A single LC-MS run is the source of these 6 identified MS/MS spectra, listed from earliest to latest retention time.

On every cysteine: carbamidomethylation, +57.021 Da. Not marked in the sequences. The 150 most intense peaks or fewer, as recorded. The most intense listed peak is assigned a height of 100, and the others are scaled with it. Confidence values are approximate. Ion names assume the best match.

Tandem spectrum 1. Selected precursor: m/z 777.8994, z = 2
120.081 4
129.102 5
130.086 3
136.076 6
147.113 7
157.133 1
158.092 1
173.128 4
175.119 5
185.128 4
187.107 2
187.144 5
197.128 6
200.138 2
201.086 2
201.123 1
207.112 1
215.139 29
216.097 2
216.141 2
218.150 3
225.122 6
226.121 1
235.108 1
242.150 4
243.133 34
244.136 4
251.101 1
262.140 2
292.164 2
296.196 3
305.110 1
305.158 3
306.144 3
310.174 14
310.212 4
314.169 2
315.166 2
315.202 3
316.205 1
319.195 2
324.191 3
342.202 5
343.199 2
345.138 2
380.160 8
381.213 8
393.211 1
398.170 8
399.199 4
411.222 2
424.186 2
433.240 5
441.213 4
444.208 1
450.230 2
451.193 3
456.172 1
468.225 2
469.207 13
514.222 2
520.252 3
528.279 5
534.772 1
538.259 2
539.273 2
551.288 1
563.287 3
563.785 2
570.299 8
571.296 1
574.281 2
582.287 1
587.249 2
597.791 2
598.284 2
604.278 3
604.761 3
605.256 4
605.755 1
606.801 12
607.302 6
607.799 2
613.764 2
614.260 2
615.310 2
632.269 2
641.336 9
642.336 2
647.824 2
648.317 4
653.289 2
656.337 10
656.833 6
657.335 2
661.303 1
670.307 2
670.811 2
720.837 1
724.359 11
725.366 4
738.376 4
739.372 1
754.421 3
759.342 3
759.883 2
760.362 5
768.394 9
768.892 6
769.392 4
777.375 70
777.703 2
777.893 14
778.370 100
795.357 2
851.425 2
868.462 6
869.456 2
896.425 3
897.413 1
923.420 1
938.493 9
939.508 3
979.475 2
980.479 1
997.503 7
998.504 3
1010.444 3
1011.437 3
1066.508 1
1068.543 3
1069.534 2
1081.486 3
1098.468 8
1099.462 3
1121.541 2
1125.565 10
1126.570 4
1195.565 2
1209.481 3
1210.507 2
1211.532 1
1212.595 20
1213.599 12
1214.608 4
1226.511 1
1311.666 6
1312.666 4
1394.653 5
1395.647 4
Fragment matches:
- 147.11: y1 +K
- 218.15: y2 +A
- 319.20: y3 +T
- 433.24: y4 +N
- 570.30: y5 +H
- 641.34: y6 +A
- 754.42: y7 +L
- 868.46: y8 +N
- 997.50: y9 +E
- 1068.54: y10 +A
- 534.77: y10²⁺
- 1125.57: y11 +G
- 563.29: y11²⁺
- 1212.60: y12 +S
- 606.80: y12²⁺
- 1311.67: y13 +V
- 656.34: y13²⁺
- 243.13: b2 +EL
- 342.20: b3 +V
- 129.10: y1-H2O
- 130.09: y1-NH3
- 200.14: y2-H2O
- 201.12: y2-NH3
- 1195.57: y12-NH3
- 597.79: y12-H2O²⁺
- 598.28: y12-NH3²⁺
- 647.82: y13-NH3²⁺
- 225.12: b2-H2O
- 324.19: b3-H2O
- 411.22: b4-H2O
- 215.14: a2
- 768.39: precursor-H2O²⁺
- 157.13: internal LA-CO
- 185.13: internal LA
- 187.11: internal VS
- 201.09: internal AE
- 216.10: internal NT
- 315.17: internal VSGA
- 345.14: internal SGAE
- 216.14: a2 iso1
- 244.14: b2 iso1
- 563.79: y11²⁺ iso1
- 607.30: y12²⁺ iso1
- 607.80: y12²⁺ iso2
- 642.34: y6 iso1
- 656.83: y13²⁺ iso1
- 657.34: y13²⁺ iso2
- 768.89: precursor-H2O²⁺ iso1
- 769.39: precursor-H2O²⁺ iso2
- 998.50: y9 iso1
- 1126.57: y11 iso1
- 1213.60: y12 iso1
- 1214.61: y12 iso2
- 1312.67: y13 iso1
Likeliest peptide: ELVSGAENLAHNTAK with an M+1 precursor
ID confidence: 0.99

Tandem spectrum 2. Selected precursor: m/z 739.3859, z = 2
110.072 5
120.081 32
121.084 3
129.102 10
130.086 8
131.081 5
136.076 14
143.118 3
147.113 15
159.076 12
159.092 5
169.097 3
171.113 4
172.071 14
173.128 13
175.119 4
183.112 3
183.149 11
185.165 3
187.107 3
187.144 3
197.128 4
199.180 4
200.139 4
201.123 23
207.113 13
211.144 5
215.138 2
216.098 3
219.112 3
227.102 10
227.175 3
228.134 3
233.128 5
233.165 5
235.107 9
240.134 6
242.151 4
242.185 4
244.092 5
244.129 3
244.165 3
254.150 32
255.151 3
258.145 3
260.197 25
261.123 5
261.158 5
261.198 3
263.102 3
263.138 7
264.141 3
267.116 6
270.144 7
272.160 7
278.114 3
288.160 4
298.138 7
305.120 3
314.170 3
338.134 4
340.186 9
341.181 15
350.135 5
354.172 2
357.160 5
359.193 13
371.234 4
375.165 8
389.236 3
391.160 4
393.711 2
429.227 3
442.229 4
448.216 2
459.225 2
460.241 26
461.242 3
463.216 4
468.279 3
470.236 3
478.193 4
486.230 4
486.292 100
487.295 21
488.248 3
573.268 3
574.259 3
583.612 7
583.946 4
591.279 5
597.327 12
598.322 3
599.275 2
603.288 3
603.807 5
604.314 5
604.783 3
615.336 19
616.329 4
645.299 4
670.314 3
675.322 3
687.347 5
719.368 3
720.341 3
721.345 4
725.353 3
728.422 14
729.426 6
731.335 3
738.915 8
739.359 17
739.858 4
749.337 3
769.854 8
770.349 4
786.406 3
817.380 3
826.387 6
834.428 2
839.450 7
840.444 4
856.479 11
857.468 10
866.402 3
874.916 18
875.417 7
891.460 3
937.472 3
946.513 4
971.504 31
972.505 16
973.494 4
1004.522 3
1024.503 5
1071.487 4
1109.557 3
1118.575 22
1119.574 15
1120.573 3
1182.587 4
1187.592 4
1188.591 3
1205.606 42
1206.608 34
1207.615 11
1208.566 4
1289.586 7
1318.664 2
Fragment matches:
- 147.11: y1 +K
- 260.20: y2 +L
- 389.24: y3 +E
- 486.29: y4 +P
- 615.34: y5 +E
- 728.42: y6 +L
- 856.48: y7 +Q
- 971.50: y8 +D
- 1118.58: y9 +F
- 1205.61: y10 +S
- 159.08: b2 +AS
- 272.16: b3 +I
- 359.19: b4 +S
- 129.10: y1-H2O
- 130.09: y1-NH3
- 242.19: y2-H2O
- 468.28: y4-H2O
- 597.33: y5-H2O
- 839.45: y7-NH3
- 1187.59: y10-H2O
- 254.15: b3-H2O
- 341.18: b4-H2O
- 488.25: b5-H2O
- 731.34: b7-H2O
- 131.08: a2
- 244.17: a3
- 173.13: internal SI-CO
- 183.11: internal SI-H2O
- 201.12: internal SI
- 207.11: internal SF-CO
- 216.10: internal DQ-CO
- 227.10: internal EP
- 235.11: internal SF
- 242.15: internal QL
- 244.09: internal DQ
- 263.10: internal FD
- 340.19: internal LEP
- 350.14: internal SFD
- 391.16: internal FDQ
- 463.22: internal ISFD
- 478.19: internal SFDQ
- 120.08: Imm-F
- 121.08: Imm-F iso1
- 255.15: b3-H2O iso1
- 261.20: y2 iso1
- 487.30: y4 iso1
- 729.43: y6 iso1
- 972.51: y8 iso1
- 1119.57: y9 iso1
- 1120.57: y9 iso2
- 1188.59: y10-H2O iso1
- 1206.61: y10 iso1
- 1207.62: y10 iso2
Likeliest peptide: ASISFDQLEPELK with an M+1 precursor
ID confidence: 0.99

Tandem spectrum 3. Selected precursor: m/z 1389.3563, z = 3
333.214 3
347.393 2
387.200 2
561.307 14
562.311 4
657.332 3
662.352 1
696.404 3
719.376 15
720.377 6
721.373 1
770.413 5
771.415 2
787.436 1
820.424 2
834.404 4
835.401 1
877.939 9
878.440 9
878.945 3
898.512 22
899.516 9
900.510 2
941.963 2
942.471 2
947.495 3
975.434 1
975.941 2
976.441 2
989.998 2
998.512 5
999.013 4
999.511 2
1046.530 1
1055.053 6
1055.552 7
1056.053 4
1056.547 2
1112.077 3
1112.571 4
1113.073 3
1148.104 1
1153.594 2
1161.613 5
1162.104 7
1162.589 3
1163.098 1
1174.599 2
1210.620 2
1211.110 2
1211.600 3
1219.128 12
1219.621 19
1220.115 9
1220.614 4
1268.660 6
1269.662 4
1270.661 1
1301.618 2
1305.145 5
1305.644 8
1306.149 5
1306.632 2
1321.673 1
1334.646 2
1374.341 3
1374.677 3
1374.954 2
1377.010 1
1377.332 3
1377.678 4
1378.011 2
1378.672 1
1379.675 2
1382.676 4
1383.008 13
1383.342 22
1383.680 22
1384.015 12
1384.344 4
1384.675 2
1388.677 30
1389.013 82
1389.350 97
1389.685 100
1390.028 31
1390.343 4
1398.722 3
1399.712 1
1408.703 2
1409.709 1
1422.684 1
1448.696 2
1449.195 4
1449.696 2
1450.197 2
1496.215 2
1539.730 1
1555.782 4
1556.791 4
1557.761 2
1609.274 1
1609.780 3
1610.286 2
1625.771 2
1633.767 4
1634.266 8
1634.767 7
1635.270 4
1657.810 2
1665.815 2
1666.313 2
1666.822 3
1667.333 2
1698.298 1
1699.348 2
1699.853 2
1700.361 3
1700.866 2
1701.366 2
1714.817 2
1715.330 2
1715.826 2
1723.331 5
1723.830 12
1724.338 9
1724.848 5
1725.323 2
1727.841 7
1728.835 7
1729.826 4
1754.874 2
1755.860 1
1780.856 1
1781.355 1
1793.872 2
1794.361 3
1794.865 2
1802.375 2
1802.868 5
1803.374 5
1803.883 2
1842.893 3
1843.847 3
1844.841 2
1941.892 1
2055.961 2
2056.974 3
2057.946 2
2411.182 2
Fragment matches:
- 333.21: y3 +SVK
- 561.31: y5 +PM
- 662.35: y6 +T
- 719.38: y7 +G
- 834.40: y8 +D
- 947.50: y9 +L
- 1174.60: y11 +NL
- 1321.67: y12 +F
- 1408.70: y13 +S
- 1555.78: y14 +F
- 1727.84: y16 +GD
- 1842.89: y17 +D
- 1941.89: y18 +V
- 2055.96: y19 +N
- 1448.70: y26²⁺
- 1633.77: y30²⁺
- 387.20: b3 +RTE
- 657.33: b6 +NGV
- 770.41: b7 +L
- 898.51: b8 +K
- 1268.66: b12
- 820.42: b15²⁺ +KEN
- 1754.87: b16 +D
- 877.94: b16²⁺
- 941.96: b17²⁺ +Q
- 998.51: b18²⁺ +L
- 1055.05: b19²⁺ +L
- 1112.08: b20²⁺ +N
- 1161.61: b21²⁺ +V
- 1219.13: b22²⁺ +D
- 1305.15: b24²⁺ +GD
- 1609.27: b29²⁺
- 1665.82: b30²⁺ +L
- 1723.33: b31²⁺ +D
- 990.00: b18-NH3²⁺
- 1046.53: b19-NH3²⁺
- 1210.62: b22-NH3²⁺
- 1714.82: b31-NH3²⁺
- 1382.68: precursor-H2O³⁺
- 1383.01: precursor-NH3³⁺
- 562.31: y5 iso1
- 720.38: y7 iso1
- 771.42: b7 iso1
- 835.40: y8 iso1
- 878.44: b16²⁺ iso1
- 878.95: b16²⁺ iso2
- 899.52: b8 iso1
- 942.47: b17²⁺ iso1
- 999.01: b18²⁺ iso1
- 999.51: b18²⁺ iso2
- 1055.55: b19²⁺ iso1
- 1056.05: b19²⁺ iso2
- 1056.55: b19²⁺ iso3
- 1112.57: b20²⁺ iso1
- 1113.07: b20²⁺ iso2
- 1219.62: b22²⁺ iso1
- 1220.12: b22²⁺ iso2
- 1220.61: b22²⁺ iso3
- 1269.66: b12 iso1
- 1270.66: b12 iso2
- 1305.64: b24²⁺ iso1
- 1306.15: b24²⁺ iso2
- 1383.34: precursor-NH3³⁺ iso1
- 1383.68: precursor-NH3³⁺ iso2
- 1384.02: precursor-NH3³⁺ iso3
- 1409.71: y13 iso1
- 1449.20: y26²⁺ iso1
- 1449.70: y26²⁺ iso2
- 1450.20: y26²⁺ iso3
- 1556.79: y14 iso1
- 1609.78: b29²⁺ iso1
- 1610.29: b29²⁺ iso2
- 1634.27: y30²⁺ iso1
- 1634.77: y30²⁺ iso2
- 1635.27: y30²⁺ iso3
- 1666.31: b30²⁺ iso1
- 1666.82: b30²⁺ iso2
- 1667.33: b30²⁺ iso3
- 1715.33: b31-NH3²⁺ iso1
- 1715.83: b31-NH3²⁺ iso2
- 1723.83: b31²⁺ iso1
- 1724.34: b31²⁺ iso2
- 1724.85: b31²⁺ iso3
- 1728.84: y16 iso1
- 1729.83: y16 iso2
- 2056.97: y19 iso1
Likeliest peptide: RTENGVLKPGTDKENDQLLNVDGDFSFNLLDGTPMSVK with an M+2 precursor
ID confidence: 0.99

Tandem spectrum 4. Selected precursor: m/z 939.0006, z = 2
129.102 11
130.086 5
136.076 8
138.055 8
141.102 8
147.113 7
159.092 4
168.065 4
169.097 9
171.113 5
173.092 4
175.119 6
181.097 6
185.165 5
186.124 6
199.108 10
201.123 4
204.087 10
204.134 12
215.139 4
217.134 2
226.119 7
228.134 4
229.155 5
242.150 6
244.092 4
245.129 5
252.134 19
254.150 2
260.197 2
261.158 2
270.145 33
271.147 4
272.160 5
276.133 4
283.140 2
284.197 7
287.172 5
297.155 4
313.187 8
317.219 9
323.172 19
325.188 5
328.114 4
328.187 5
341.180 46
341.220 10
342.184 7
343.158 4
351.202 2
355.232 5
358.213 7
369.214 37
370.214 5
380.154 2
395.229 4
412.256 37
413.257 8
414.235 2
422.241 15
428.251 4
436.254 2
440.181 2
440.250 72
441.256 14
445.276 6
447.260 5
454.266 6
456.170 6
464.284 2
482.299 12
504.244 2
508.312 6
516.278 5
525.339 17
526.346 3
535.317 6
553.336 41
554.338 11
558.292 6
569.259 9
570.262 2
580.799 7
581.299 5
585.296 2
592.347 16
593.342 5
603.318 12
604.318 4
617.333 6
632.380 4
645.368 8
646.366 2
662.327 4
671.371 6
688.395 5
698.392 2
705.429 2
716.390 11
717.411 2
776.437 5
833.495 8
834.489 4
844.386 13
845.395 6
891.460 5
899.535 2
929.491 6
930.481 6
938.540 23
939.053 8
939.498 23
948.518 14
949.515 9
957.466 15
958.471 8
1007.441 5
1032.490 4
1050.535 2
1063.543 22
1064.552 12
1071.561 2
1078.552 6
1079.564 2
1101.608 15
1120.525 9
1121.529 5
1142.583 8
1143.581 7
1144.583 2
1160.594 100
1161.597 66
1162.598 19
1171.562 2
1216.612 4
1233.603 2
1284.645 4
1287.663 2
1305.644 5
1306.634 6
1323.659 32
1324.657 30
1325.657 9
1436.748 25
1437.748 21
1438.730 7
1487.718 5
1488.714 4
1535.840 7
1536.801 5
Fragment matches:
- 147.11: y1 +K
- 204.13: y2 +G
- 317.22: y3 +I
- 445.28: y4 +Q
- 592.35: y5 +F
- 705.43: y6 +I
- 833.50: y7 +Q
- 948.52: y8 +D
- 1063.54: y9 +N[Deamidated]
- 1160.59: y10 +P
- 580.80: y10²⁺
- 1323.66: y11 +Y
- 662.33: y11²⁺
- 1436.75: y12 +I
- 169.10: b2 +AP
- 270.15: b3 +T
- 341.18: b4 +A
- 440.25: b5 +V
- 553.34: b6 +I
- 716.39: b7 +Y
- 1171.56: b11
- 1284.65: b12 +I
- 129.10: y1-H2O
- 130.09: y1-NH3
- 186.12: y2-H2O
- 428.25: y4-NH3
- 688.40: y6-NH3
- 1142.58: y10-H2O
- 1305.64: y11-H2O
- 1306.63: y11-NH3
- 252.13: b3-H2O
- 323.17: b4-H2O
- 422.24: b5-H2O
- 535.32: b6-H2O
- 698.39: b7-H2O
- 141.10: a2
- 242.15: a3
- 313.19: a4
- 412.26: a5
- 525.34: a6
- 929.49: precursor-H2O²⁺
- 171.11: internal AV
- 173.09: internal TA
- 181.10: internal PT-H2O
- 199.11: internal PT
- 244.09: internal DQ
- 254.15: internal TAV-H2O
- 261.16: internal IF
- 272.16: internal TAV
- 276.13: internal FQ
- 284.20: internal AVI
- 328.11: internal PN[Deamidated]D
- 369.21: internal PTAV
- 447.26: internal AVIY
- 456.17: internal PN[Deamidated]DQ
- 482.30: internal PTAVI
- 504.24: internal DQIF
- 569.26: internal PN[Deamidated]DQI
- 136.08: Imm-Y
- 271.15: b3 iso1
- 342.18: b4 iso1
- 370.21: internal PTAV iso1
- 413.26: a5 iso1
- 441.26: b5 iso1
- 526.35: a6 iso1
- 554.34: b6 iso1
- 570.26: internal PN[Deamidated]DQI iso1
- 581.30: y10²⁺ iso1
- 949.52: y8 iso1
- 1064.55: y9 iso1
- 1143.58: y10-H2O iso1
- 1144.58: y10-H2O iso2
- 1161.60: y10 iso1
- 1162.60: y10 iso2
- 1324.66: y11 iso1
- 1325.66: y11 iso2
- 1437.75: y12 iso1
Likeliest peptide: APTAVIYPN[Deamidated]DQIFQIGK with an M+1 precursor
ID confidence: 0.90

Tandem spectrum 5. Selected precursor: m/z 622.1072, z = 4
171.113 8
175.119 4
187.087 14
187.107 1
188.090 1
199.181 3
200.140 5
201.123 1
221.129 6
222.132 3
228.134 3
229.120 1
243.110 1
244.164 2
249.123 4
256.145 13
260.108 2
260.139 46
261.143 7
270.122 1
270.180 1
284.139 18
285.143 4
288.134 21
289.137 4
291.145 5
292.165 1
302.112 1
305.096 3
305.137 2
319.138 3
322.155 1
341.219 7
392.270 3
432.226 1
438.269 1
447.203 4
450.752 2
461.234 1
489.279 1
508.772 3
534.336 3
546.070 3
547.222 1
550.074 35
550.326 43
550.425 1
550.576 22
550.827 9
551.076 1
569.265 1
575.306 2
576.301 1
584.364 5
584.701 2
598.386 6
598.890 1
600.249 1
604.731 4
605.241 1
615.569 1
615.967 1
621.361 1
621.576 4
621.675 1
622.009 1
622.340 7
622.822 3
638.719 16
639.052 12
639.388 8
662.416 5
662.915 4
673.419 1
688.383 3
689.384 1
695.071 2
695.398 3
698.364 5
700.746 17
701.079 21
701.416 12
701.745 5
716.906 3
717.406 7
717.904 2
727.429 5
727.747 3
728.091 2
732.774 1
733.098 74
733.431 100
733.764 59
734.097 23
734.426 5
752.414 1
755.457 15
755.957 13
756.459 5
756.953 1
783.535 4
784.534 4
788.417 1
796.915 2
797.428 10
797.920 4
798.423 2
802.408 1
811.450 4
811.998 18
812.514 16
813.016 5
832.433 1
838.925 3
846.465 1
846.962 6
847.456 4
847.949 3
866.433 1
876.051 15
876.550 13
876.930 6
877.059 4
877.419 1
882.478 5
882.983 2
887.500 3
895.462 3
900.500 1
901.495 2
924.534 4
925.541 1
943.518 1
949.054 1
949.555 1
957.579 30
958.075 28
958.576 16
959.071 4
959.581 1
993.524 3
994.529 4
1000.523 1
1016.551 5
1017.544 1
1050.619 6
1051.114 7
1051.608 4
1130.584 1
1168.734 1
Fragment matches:
- 175.12: y1 +R
- 489.28: y4 +NVT
- 534.34: y9²⁺
- 598.39: y10²⁺ +K
- 662.42: y11²⁺ +Q
- 755.46: y12²⁺ +W
- 812.00: y13²⁺ +L
- 876.05: y14²⁺ +K
- 584.36: y14³⁺
- 957.58: y15²⁺ +Y
- 638.72: y15³⁺
- 1050.62: y16²⁺ +W
- 700.75: y16³⁺
- 733.10: y17³⁺ +P
- 550.07: y17⁴⁺
- 288.13: b2 +TW
- 949.05: y15-NH3²⁺
- 270.12: b2-H2O
- 260.14: a2
- 200.14: internal LN-CO
- 201.12: internal VT
- 228.13: internal LN
- 256.15: internal WP-CO
- 284.14: internal WP
- 292.17: internal YK
- 341.22: internal LLN
- 438.27: internal PLLN
- 447.20: internal PWY
- 688.38: internal PWYKL
- 261.14: a2 iso1
- 285.14: internal WP iso1
- 289.14: b2 iso1
- 550.33: y17⁴⁺ iso1
- 550.58: y17⁴⁺ iso2
- 550.83: y17⁴⁺ iso3
- 584.70: y14³⁺ iso1
- 598.89: y10²⁺ iso1
- 639.05: y15³⁺ iso1
- 639.39: y15³⁺ iso2
- 662.92: y11²⁺ iso1
- 689.38: internal PWYKL iso1
- 701.08: y16³⁺ iso1
- 701.42: y16³⁺ iso2
- 701.75: y16³⁺ iso3
- 733.43: y17³⁺ iso1
- 733.76: y17³⁺ iso2
- 734.10: y17³⁺ iso3
- 755.96: y12²⁺ iso1
- 756.46: y12²⁺ iso2
- 876.55: y14²⁺ iso1
- 877.06: y14²⁺ iso2
- 949.56: y15-NH3²⁺ iso1
- 958.08: y15²⁺ iso1
- 958.58: y15²⁺ iso2
- 959.07: y15²⁺ iso3
- 1051.11: y16²⁺ iso1
- 1051.61: y16²⁺ iso2
Likeliest peptide: TWPWYKLWQKVRPLLNVTR with an M+1 precursor
ID confidence: 0.99

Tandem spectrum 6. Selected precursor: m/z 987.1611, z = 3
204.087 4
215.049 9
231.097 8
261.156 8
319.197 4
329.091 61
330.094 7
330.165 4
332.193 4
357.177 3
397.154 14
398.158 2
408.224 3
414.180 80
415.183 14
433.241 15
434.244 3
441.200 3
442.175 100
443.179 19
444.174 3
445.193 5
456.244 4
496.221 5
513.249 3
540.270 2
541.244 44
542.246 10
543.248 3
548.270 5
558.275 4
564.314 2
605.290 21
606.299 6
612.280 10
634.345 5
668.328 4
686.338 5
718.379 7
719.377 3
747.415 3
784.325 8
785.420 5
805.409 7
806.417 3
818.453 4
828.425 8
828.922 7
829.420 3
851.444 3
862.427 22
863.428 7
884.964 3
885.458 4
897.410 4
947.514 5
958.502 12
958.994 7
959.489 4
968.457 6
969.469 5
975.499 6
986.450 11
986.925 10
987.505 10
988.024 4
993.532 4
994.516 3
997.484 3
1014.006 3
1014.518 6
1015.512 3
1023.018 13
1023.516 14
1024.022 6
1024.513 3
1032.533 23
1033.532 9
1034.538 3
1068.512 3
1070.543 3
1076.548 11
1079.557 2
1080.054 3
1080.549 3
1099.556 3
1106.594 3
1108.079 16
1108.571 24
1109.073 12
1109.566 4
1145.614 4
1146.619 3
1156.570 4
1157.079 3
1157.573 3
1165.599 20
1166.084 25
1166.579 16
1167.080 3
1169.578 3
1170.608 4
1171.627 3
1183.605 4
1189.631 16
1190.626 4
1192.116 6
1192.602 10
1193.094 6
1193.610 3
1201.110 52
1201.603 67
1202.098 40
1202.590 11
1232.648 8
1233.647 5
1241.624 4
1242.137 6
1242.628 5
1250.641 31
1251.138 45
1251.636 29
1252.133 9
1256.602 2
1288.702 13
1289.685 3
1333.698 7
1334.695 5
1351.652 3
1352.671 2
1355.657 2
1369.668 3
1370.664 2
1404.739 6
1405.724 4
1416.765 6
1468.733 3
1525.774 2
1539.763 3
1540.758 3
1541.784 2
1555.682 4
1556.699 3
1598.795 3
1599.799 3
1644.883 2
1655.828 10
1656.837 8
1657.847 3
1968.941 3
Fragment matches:
- 261.16: y2 +NK
- 332.19: y3 +A
- 433.24: y4 +T
- 548.27: y5 +D
- 605.29: y6 +G
- 718.38: y7 +I
- 805.41: y8 +S
- 862.43: y9 +G
- 975.50: y10 +L
- 1032.53: y11 +G
- 1145.61: y12 +I
- 1232.65: y13 +S
- 1333.70: y14 +T
- 1404.74: y15 +A
- 1541.78: y16 +H
- 1598.80: y17 +G
- 1655.83: y18 +G
- 828.43: y18²⁺
- 884.96: y19²⁺ +I
- 958.50: y20²⁺ +F
- 1023.02: y21²⁺ +E
- 1079.56: y22²⁺ +I
- 1108.08: y23²⁺ +G
- 1165.60: y24²⁺ +D
- 1201.11: y25²⁺ +A
- 1250.64: y26²⁺ +V
- 558.28: b5
- 1014.52: y11-H2O
- 564.31: y12-H2O²⁺
- 1014.01: y21-H2O²⁺
- 1070.54: y22-H2O²⁺
- 1099.56: y23-NH3²⁺
- 1156.57: y24-H2O²⁺
- 1192.12: y25-H2O²⁺
- 1192.60: y25-NH3²⁺
- 1241.62: y26-H2O²⁺
- 329.09: b3-NH3
- 441.20: b4-H2O
- 442.18: b4-NH3
- 540.27: b5-H2O
- 541.24: b5-NH3
- 612.28: b6-NH3
- 784.33: b8-NH3
- 897.41: b9-NH3
- 1068.51: b22-H2O²⁺
- 357.18: internal ADGI
- 415.18: internal DGIE
- 330.09: b3-NH3 iso1
- 434.24: y4 iso1
- 443.18: b4-NH3 iso1
- 542.25: b5-NH3 iso1
- 543.25: b5-NH3 iso2
- 606.30: y6 iso1
- 719.38: y7 iso1
- 806.42: y8 iso1
- 828.92: y18²⁺ iso1
- 829.42: y18²⁺ iso2
- 863.43: y9 iso1
- 885.46: y19²⁺ iso1
- 1015.51: y11-H2O iso1
- 1023.52: y21²⁺ iso1
- 1024.02: y21²⁺ iso2
- 1033.53: y11 iso1
- 1034.54: y11 iso2
- 1080.05: y22²⁺ iso1
- 1080.55: y22²⁺ iso2
- 1108.57: y23²⁺ iso1
- 1109.07: y23²⁺ iso2
- 1109.57: y23²⁺ iso3
- 1146.62: y12 iso1
- 1157.08: y24-H2O²⁺ iso1
- 1157.57: y24-H2O²⁺ iso2
- 1193.09: y25-NH3²⁺ iso1
- 1201.60: y25²⁺ iso1
- 1202.10: y25²⁺ iso2
- 1202.59: y25²⁺ iso3
- 1233.65: y13 iso1
- 1251.14: y26²⁺ iso1
- 1251.64: y26²⁺ iso2
- 1252.13: y26²⁺ iso3
- 1334.70: y14 iso1
- 1599.80: y17 iso1
- 1656.84: y18 iso1
- 1657.85: y18 iso2
Likeliest peptide: CANIVADGIEFIGGHATSIGLGSIGDTANK with an M+1 precursor
ID confidence: 0.99

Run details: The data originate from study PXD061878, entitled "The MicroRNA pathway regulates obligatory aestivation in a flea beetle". Source organism: Psylliodes chrysocephalus. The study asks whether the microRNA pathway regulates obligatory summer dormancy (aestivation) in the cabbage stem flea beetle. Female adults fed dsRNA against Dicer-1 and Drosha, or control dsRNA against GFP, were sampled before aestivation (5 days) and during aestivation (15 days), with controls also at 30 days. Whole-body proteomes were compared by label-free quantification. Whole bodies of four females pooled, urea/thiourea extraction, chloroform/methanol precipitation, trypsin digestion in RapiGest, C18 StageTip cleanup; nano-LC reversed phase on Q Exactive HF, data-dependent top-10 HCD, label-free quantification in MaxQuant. Protein cleavage by trypsin. Fragmentation was carried out by HCD.